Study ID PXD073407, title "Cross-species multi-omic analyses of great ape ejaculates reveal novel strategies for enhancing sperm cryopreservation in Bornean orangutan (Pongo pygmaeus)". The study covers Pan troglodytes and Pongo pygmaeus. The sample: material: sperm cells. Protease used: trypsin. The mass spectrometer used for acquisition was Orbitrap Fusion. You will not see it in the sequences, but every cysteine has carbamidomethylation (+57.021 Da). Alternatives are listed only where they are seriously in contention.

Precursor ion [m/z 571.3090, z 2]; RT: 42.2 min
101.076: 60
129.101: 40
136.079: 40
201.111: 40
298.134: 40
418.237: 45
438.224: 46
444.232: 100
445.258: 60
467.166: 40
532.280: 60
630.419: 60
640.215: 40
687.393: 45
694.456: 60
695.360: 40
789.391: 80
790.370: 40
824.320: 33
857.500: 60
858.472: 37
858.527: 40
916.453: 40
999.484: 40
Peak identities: none
Proposed sequence: no peptide assigned
Measured neutral mass: 1140.603 Da